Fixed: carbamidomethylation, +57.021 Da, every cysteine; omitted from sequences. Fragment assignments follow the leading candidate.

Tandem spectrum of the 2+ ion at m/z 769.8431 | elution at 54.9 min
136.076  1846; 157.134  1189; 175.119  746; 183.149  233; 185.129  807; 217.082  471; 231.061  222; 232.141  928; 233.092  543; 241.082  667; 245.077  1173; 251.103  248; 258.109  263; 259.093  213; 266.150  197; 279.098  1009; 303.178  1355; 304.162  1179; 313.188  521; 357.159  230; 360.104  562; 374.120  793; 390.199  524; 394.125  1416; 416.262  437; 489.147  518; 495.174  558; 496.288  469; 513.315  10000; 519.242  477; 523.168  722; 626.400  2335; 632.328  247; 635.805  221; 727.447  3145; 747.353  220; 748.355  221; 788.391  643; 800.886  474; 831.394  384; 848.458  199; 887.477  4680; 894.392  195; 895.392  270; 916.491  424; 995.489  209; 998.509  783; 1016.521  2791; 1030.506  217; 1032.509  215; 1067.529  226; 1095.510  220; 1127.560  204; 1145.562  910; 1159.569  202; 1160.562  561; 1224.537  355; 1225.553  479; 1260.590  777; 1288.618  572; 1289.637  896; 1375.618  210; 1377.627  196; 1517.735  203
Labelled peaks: y1 = 175.119; y2 = 232.141; y3 = 303.178; y4 = 416.262; y5 = 513.315; y6 = 626.400; y7 = 727.447; y8 = 887.477; y9 = 1016.521; y10 = 1145.562; y11 = 1260.590; y12 = 1375.618; b2 = 279.098; b3 = 394.125; b4 = 523.168; y5-NH3 = 496.288; y9-H2O = 998.509; y10-H2O = 1127.560; a2 = 251.103; a4 = 495.174; internal-IA-CO = 157.134; internal-IA = 185.129; internal-DE-CO = 217.082; internal-DD = 231.061; internal-EE-H2O = 241.082; internal-DE = 245.077; internal-EE = 259.093; internal-DDE = 360.104; internal-DEE = 374.120; internal-DDEE = 489.147; immonium Y = 136.076
ID: YDDEECTLPIAGR (near certain)
Modifications: only the fixed ones
Chemical formula: C64H99N17O25S
Intensity explained: 78%
Bonds covered: 12 of 12
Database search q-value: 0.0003
Protein match: Fibrillin-1 (Fbn1, Q61554)
Protein positions: 964-976
Organism: Mus musculus

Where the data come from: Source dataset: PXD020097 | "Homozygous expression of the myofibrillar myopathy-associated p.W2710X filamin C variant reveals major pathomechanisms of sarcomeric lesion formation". Source organism: Mus musculus. The sample: material: soleus muscle fiber sarcoplasm, laser-microdissected; extract: tryptic digest. The proteins underwent trypsin digestion. Measurements were performed with Q Exactive as the instrument.